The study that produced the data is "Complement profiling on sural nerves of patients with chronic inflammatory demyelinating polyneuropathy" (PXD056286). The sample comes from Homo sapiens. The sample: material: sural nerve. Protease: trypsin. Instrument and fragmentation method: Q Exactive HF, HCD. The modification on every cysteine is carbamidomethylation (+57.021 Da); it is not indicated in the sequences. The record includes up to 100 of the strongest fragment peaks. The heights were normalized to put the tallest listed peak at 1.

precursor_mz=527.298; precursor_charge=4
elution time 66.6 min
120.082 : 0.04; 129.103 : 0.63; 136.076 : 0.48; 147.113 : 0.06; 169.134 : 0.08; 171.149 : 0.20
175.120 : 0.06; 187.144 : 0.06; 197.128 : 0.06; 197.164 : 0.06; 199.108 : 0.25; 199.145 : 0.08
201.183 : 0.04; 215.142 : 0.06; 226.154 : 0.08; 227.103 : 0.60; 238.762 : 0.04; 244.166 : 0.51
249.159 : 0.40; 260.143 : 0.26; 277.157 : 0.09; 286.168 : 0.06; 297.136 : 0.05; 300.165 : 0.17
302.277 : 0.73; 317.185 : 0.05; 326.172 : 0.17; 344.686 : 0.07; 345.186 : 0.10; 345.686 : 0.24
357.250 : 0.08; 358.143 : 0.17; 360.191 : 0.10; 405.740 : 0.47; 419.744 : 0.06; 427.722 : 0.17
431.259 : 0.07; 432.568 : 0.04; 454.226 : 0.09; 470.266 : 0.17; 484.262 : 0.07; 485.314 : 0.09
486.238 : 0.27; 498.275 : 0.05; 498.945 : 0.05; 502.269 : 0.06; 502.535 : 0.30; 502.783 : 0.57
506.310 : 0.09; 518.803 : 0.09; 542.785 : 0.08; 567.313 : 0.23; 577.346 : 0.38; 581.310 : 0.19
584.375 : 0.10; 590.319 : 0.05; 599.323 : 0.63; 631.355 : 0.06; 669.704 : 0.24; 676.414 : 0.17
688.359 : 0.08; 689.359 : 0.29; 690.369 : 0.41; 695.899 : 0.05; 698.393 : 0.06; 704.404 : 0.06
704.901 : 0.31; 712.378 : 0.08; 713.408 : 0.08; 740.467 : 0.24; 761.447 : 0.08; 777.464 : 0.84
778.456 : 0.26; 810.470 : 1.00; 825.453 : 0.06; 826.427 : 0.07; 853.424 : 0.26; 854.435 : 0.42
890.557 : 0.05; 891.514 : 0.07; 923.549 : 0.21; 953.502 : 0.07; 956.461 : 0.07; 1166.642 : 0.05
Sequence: VPEMKLPEMKLPEVQLPK [near certain]
Theoretical neutral mass: 2105.1629 Da; Backbone bonds with an ion: 13 of 17; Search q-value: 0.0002; Organism: Homo sapiens; Measured neutral mass: 2105.163 Da
Peak identities: 147.113 -> y1 | 244.166 -> y2 | 357.250 -> y3 | 485.314 -> y4 | 584.375 -> y5 | 713.408 -> y6 | 810.470 -> y7 | 405.740 -> y7²⁺ | 923.549 -> y8 | 704.901 -> y12²⁺ | 470.266 -> y12³⁺ | 761.447 -> y13²⁺ | 669.704 -> y17³⁺ | 197.128 -> b2 | 326.172 -> b3 | 698.393 -> b6 | 129.103 -> y1-H2O | 226.154 -> y2-H2O | 695.899 -> y12-H2O²⁺ | 454.226 -> b8-NH3²⁺ | 169.134 -> a2 | 358.143 -> int PEM | 486.238 -> int PEMK | 502.269 -> int EMKL | 567.313 -> int PEVQL | 599.323 -> int PEMKL
Apparently also in the isolation window: YLTVAAIFR (2+), giving 175.120 -> y1 | 277.157 -> b2 | 506.310 -> y4 | 577.346 -> y5 | 676.414 -> y6 | 777.464 -> y7